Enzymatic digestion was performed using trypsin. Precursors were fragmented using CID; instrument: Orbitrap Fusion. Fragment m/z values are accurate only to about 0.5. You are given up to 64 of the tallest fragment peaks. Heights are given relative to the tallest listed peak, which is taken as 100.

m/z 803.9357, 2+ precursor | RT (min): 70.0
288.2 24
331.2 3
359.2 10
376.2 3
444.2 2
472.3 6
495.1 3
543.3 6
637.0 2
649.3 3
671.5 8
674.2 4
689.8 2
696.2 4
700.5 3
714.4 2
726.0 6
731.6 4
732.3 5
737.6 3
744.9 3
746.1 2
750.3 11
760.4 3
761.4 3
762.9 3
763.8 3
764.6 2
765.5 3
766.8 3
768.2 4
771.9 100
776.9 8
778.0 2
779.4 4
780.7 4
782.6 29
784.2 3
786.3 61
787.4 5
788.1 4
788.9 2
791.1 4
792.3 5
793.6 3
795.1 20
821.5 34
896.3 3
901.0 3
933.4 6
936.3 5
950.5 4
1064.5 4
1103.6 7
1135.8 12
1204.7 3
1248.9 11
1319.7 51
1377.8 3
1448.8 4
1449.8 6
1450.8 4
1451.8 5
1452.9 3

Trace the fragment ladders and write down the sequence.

Precursor m/z 803.9357 at 2+ works out to 1605.857 Da neutral mass.

y series read C-terminus first; origin at water plus a proton (19.018):
y2 288.2: +269.2 = a gap that could be L/I + R
y(n) 821.5: +533.3 = an unassigned stretch
y(n) 1064.5: +243.0 = a gap that could be D + Q, or E + N, or G + W, or R + S
y(n) 1135.8: +71.3 = A
y(n) 1248.9: +113.1 = L/I
Gap between the last y ion and the whole peptide (MH+): 358.0 = E with the terminal +229.16

Take a proton (1.007) as the start and read the b series from the N-terminus:
b1 359.2: +358.2 = E with the terminal +229.16
b2 472.3: +113.1 = L/I
b3 543.3: +71.0 = A
b4 671.5: +128.2 = Q
b5 786.3: +114.8 = D
b6 933.4: +147.1 = F
b(n) 1103.6: +170.2 = a gap that could be A + V, or G + L/I
b(n) 1204.7: +101.1 = T
b(n) 1319.7: +115.0 = D
The gap from the last b ion to the whole peptide (MH+, less water) is 269.2, which corresponds to a gap that could be L/I + R

The steps fix [TMT6plex]-ELAQDF(170.2 Da)TD(269.2 Da), where a mass stands for residues that they leave open. L stands for leucine or isoleucine, which have the same mass.

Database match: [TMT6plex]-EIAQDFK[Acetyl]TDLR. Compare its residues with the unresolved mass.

170.2: K[Acetyl], 170.106 by calculation
269.2: LR, 269.185 by calculation
Its calculated mass is 1605.857 Da, and the precursor gives 1605.857.

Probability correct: 0.99
Interpreted peaks:
288.2	y2
331.2	a1
359.2	b1
444.2	a2
472.3	b2
543.3	b3
671.5	b4
786.3	b5
787.4	b5 isotope
795.1	precursor-H2O^2
821.5	y6
933.4	b6
1064.5	y8
1103.6	b7
1135.8	y9
1204.7	b8
1248.9	y10
1319.7	b9